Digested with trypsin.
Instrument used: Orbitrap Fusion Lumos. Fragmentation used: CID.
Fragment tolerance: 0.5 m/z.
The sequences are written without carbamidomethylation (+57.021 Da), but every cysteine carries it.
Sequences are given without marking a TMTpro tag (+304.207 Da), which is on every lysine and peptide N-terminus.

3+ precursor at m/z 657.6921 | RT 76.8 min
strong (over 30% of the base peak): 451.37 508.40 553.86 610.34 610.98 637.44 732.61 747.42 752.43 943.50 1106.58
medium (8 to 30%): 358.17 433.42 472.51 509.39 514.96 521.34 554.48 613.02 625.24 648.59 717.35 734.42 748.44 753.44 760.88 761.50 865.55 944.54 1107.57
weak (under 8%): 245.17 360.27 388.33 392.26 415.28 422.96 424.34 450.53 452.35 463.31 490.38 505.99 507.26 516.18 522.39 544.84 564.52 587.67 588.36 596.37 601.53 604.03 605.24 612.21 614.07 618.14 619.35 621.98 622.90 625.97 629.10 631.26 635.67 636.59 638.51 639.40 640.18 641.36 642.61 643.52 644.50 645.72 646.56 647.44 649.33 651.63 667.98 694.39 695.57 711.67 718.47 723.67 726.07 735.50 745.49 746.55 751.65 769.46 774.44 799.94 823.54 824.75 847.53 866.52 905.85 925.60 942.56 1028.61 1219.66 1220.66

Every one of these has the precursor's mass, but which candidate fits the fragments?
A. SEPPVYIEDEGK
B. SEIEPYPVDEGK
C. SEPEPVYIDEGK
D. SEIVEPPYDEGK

Answer: C

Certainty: 0.99
Peak labels:
m/z 451.37: y1 +K
m/z 508.40: y2 +G
m/z 637.44: y3 +E
m/z 752.43: y4 +D
m/z 865.55: y5 +I
m/z 1028.61: y6 +Y
m/z 514.96: y6++
m/z 613.02: y8++ +PV
m/z 726.07: y10++ +PE
m/z 392.26: b1 +S
m/z 521.34: b2 +E
m/z 747.42: b4 +PE
m/z 943.50: b6 +PV
m/z 472.51: b6++
m/z 1106.58: b7 +Y
m/z 553.86: b7++
m/z 1219.66: b8 +I
m/z 610.34: b8++
m/z 732.61: b10++ +DE
m/z 760.88: b11++ +G
m/z 490.38: y2-H2O
m/z 734.42: y4-H2O
m/z 847.53: y5-H2O
m/z 433.42: y5++ or y1-H2O
m/z 452.35: y1 isotope
m/z 509.39: y2 isotope
m/z 522.39: b2 isotope
m/z 638.51: y3 isotope
m/z 748.44: b4 isotope
m/z 753.44: y4 isotope
m/z 866.52: y5 isotope
m/z 944.54: b6 isotope
m/z 1107.57: b7 isotope
m/z 1220.66: b8 isotope